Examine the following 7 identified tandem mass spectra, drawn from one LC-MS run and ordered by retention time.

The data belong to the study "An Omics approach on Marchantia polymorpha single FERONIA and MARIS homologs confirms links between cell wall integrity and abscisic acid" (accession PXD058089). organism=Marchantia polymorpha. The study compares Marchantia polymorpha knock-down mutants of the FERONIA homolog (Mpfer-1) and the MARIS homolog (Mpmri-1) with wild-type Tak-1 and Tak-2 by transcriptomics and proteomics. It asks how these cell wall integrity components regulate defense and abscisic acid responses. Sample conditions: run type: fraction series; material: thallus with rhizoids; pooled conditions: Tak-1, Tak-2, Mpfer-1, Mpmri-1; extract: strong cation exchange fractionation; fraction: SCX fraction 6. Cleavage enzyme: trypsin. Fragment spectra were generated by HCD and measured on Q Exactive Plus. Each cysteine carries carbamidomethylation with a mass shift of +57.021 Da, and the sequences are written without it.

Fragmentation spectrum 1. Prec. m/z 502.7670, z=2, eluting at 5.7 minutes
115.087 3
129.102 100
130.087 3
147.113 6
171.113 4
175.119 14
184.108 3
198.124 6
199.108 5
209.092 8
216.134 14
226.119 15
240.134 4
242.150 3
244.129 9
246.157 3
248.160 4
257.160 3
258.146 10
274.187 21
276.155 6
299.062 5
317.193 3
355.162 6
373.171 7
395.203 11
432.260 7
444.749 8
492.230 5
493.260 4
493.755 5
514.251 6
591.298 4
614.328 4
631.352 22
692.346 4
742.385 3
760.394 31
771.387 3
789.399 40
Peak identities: 147.113: y1 +K; 276.155: y2 +E; 492.230: y4 +TD; 591.298: y5 +V; 692.346: y6 +T; 789.399: y7 +P; 395.203: y7^2; 216.134: b2 +SK; 129.102: y1-H2O; 130.087: y1-NH3; 258.146: y2-H2O; 373.171: y3-H2O; 771.387: y7-H2O; 198.124: b2-H2O; 199.108: b2-NH3; 514.251: internal PTVTD
Proposed peptides:
1) SKPTVTDEK (confidence 0.99)
PTMs: none; Calculated mass: 1003.5186 Da; Measured neutral mass: 1003.519 Da

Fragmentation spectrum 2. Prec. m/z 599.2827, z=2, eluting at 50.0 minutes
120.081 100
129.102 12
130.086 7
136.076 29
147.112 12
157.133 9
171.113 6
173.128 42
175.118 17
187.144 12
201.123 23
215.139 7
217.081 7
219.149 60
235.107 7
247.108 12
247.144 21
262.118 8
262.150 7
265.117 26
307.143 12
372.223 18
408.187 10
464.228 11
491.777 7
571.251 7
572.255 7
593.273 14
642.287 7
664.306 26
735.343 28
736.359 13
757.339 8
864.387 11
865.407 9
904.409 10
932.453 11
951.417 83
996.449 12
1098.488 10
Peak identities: 175.118: y1 +R; 262.150: y2 +S; 464.228: y4 +MA; 593.273: y5 +E; 664.306: y6 +A; 735.343: y7 +A; 864.387: y8 +E; 951.417: y9 +S; 1098.488: y10 +F; 247.144: b2 +VF; 219.149: a2; 217.081: internal SE; 235.107: internal FS; 120.081: imm(F)
Proposed peptides:
1) VFSEAAEMASR (confidence 0.99)
PTMs: none; Calculated mass: 1196.5496 Da; Measured neutral mass: 1196.551 Da

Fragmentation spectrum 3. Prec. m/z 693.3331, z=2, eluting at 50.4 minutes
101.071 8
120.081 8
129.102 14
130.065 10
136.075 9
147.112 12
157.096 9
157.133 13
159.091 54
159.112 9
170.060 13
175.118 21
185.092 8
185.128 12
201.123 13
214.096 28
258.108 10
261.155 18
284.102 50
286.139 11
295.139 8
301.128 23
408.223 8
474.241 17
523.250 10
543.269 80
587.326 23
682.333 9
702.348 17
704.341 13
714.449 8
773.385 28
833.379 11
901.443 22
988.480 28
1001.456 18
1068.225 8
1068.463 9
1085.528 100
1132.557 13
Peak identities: 175.118: y1 +R; 474.241: y4 +NAN; 587.326: y5 +I; 702.348: y6 +D; 773.385: y7 +A; 901.443: y8 +Q; 988.480: y9 +S; 1085.528: y10 +P; 543.269: y10^2; 301.128: b2 +WN; 284.102: b2-NH3; 157.096: internal PS-CO; 185.092: internal PS; 101.071: imm(Q); 159.091: imm(W)
Proposed peptides:
1) WNPSQADINANR (confidence 0.99)
PTMs: none; Calculated mass: 1384.6484 Da; Measured neutral mass: 1384.652 Da

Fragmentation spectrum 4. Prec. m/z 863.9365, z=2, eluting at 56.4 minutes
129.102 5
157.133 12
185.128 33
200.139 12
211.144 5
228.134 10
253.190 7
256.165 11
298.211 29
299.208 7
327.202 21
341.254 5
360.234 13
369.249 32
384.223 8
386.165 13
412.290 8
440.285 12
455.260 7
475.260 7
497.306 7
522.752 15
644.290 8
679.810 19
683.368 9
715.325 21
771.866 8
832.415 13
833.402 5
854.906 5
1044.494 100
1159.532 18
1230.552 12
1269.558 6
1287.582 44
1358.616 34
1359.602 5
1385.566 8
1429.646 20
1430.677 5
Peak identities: 360.234: y3 +KGR; 475.260: y4 +D; 832.415: y7 +LED; 1044.494: y9 +PD; 522.752: y9^2; 1159.532: y10 +D; 1230.552: y11 +A; 1287.582: y12 +G; 644.290: y12^2; 1358.616: y13 +A; 679.810: y13^2; 1429.646: y14 +A; 715.325: y14^2; 771.866: y15^2 +I; 185.128: b2 +AL; 298.211: b3 +I; 369.249: b4 +A; 440.285: b5 +A; 497.306: b6 +G; 683.368: b8 +AD; 1269.558: y12-H2O; 157.133: a2; 341.254: a4; 412.290: a5; 256.165: internal IAA
Proposed peptides:
1) ALIAAGADPDLEDDKGR (confidence 0.99)
PTMs: none; Calculated mass: 1725.8533 Da; Measured neutral mass: 1725.858 Da

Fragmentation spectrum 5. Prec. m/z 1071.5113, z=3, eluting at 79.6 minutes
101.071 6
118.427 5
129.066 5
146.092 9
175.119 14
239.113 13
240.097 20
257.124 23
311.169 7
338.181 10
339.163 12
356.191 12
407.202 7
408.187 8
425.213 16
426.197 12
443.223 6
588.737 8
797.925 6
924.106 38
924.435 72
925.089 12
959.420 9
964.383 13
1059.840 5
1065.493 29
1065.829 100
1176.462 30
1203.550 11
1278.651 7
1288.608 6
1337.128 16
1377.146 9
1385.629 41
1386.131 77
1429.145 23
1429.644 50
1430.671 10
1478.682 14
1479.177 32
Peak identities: 175.119: y1 +R; 964.383: y8; 1176.462: y10 +PD; 588.737: y10^2; 959.420: y17^2; 1203.550: y21^2; 1288.608: y23^2 +GL; 1337.128: y24^2 +P; 1385.629: y25^2 +P; 1429.145: y26^2 +S; 1478.682: y27^2 +V; 257.124: b2 +QQ; 356.191: b3 +V; 443.223: b4 +S; 1377.146: y25-NH3^2; 239.113: b2-H2O; 240.097: b2-NH3; 338.181: b3-H2O; 339.163: b3-NH3; 425.213: b4-H2O; 426.197: b4-NH3; 1278.651: b12-NH3; 101.071: a1; 1065.493: precursor-H2O^3; 1065.829: precursor-NH3^3; 1386.131: y25^2 13C; 1429.644: y26^2 13C; 1479.177: y27^2 13C
Proposed peptides:
1) QQVSPPGLGQFRPPPSTYVPDAEESEEDR (confidence 0.90)
PTMs: none; Calculated mass: 3211.5058 Da; Measured neutral mass: 3211.512 Da

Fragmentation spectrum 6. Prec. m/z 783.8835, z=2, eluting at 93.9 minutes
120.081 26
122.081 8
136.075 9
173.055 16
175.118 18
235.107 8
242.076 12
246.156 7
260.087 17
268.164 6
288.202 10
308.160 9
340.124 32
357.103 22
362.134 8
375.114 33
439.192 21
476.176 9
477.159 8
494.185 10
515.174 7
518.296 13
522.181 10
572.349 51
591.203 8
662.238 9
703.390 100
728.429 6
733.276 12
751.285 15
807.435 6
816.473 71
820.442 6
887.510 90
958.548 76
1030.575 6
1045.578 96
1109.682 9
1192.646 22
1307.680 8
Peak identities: 175.118: y1 +R; 288.202: y2 +L; 572.349: y5 +GNL; 703.390: y6 +M; 816.473: y7 +I; 887.510: y8 +A; 958.548: y9 +A; 1045.578: y10 +S; 1192.646: y11 +F; 1307.680: y12 +D; 173.055: b2 +DG; 260.087: b3 +S; 375.114: b4 +D; 522.181: b5 +F; 751.285: b8 +SAA; 242.076: b3-H2O; 357.103: b4-H2O; 591.203: b6-H2O; 662.238: b7-H2O; 733.276: b8-H2O; 494.185: a5; 235.107: internal FS; 120.081: imm(F)
Proposed peptides:
1) DGSDFSAAIMGNLLR (confidence 0.99)
PTMs: none; Calculated mass: 1565.7508 Da; Measured neutral mass: 1565.752 Da

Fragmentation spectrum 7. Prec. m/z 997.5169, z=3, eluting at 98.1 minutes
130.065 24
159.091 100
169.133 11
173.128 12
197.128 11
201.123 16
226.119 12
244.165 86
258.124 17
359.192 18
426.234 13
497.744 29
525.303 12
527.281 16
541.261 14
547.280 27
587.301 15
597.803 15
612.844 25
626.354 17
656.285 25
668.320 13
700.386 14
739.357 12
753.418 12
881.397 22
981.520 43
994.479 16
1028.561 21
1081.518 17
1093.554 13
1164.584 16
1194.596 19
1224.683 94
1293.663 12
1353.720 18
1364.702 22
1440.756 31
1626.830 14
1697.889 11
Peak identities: 244.165: y2 +PK; 359.192: y3 +D; 587.301: y5 +DL; 700.386: y6 +L; 1028.561: y9 +SQI; 1224.683: y11 +PV; 612.844: y11^2; 1353.720: y12 +E; 1440.756: y13 +S; 1626.830: y14 +W; 201.123: b2 +VT; 527.281: b6; 626.354: b7 +V; 1081.518: b11; 1194.596: b12 +L; 1293.663: b13 +V; 1364.702: b14 +A; 173.128: a2; 169.133: internal PV-CO; 197.128: internal PV; 226.119: internal PQ; 258.124: internal AW; 426.234: internal PSAAV; 525.303: internal PVSQI; 541.261: internal PSAAVD; 159.091: imm(W)
Proposed peptides:
1) VTPSAAVDDPQLVAWSEPVSQILDLDPK (confidence 0.99)
PTMs: none; Calculated mass: 2989.5284 Da; Measured neutral mass: 2989.529 Da